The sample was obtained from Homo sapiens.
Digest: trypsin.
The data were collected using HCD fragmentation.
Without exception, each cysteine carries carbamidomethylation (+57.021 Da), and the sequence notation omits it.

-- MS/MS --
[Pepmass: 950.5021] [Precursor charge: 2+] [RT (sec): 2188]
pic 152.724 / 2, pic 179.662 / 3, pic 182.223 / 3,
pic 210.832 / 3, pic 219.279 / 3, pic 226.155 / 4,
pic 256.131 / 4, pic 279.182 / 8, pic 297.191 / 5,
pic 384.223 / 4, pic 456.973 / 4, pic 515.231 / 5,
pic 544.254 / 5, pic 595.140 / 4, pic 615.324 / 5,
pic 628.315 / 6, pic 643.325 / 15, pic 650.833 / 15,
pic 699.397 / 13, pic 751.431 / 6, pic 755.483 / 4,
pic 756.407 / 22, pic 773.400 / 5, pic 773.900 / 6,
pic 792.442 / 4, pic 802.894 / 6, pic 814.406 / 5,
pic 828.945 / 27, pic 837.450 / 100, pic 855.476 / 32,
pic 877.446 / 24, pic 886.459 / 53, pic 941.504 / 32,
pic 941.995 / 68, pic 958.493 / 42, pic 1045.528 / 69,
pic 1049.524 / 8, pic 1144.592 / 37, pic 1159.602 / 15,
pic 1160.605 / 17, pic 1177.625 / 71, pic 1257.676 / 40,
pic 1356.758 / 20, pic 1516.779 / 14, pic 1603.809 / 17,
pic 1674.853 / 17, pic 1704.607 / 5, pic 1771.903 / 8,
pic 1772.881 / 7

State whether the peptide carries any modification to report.
No, none to report.

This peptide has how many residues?
17 residues long.

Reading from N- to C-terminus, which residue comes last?
The residue is lysine (K).

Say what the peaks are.
y8 (958.493); y9 (1045.528); y10 (1144.592); y11 (1257.676); y12 (1356.758); y13 (1516.779); y14 (1603.809); y15 (1674.853); y16 (1771.903); y16++ (886.459); b2 (226.155); b3 (297.191); b4 (384.223); b5 (544.254); b6 (643.325); b7 (756.407); b8 (855.476); b16++ (877.446); b3-H2O (279.182); a6 (615.324); prec-H2O++ (941.504); prec-NH3++ (941.995); PAS internal (256.131); PASCV internal (515.231); PASCVL internal (628.315)

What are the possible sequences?
KPASCVLVSPSNLERDK (prob. 99%)

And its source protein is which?
Zinc finger protein 462 (ZNF462, Q96JM2), residues 1243 to 1259.